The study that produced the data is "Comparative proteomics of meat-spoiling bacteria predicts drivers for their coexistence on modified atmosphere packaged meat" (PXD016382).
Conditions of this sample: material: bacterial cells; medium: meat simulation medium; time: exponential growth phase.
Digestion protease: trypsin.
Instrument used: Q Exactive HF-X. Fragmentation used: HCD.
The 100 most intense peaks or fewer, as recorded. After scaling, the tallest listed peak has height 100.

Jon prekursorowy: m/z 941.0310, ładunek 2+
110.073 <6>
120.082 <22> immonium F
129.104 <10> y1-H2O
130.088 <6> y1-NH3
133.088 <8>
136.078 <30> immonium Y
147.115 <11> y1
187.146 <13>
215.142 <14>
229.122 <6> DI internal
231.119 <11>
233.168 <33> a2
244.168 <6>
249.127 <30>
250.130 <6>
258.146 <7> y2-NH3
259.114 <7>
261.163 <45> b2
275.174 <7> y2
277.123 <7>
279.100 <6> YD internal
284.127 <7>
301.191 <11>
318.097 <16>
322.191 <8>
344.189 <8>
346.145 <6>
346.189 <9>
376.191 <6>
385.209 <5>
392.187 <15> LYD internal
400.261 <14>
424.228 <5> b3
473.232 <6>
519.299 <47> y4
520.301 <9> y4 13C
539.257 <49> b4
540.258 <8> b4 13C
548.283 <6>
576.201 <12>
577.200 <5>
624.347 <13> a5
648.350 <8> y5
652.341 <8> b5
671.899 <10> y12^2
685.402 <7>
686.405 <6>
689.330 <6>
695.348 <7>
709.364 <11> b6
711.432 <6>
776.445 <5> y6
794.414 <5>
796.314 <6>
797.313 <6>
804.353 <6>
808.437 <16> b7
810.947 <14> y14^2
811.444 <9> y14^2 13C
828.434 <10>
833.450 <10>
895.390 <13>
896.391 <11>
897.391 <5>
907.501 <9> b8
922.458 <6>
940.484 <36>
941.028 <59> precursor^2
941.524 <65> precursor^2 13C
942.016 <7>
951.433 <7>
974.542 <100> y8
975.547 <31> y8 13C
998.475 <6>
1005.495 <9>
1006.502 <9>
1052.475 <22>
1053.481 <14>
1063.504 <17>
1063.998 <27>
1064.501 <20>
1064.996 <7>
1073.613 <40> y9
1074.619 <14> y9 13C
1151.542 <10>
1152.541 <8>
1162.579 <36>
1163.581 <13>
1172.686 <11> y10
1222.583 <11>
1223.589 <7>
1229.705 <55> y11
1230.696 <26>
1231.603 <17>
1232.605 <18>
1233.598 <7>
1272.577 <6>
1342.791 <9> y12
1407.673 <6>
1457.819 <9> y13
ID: FLYDIGVVPTKEPFQK [more likely than not]; else FLYDLGVVPTKEPFQK [less likely]
Apparently also in the isolation window: TLEEGQAVTFDVEDGNR/2 at m/z 940.45, with 215.142 = b2; 344.189 = b3; 346.189 = y3; 473.232 = b4; 689.330 = y6; 804.353 = y7; 951.433 = y8; 1052.475 = y9; 1151.542 = y10; 1222.583 = y11; 1407.673 = y13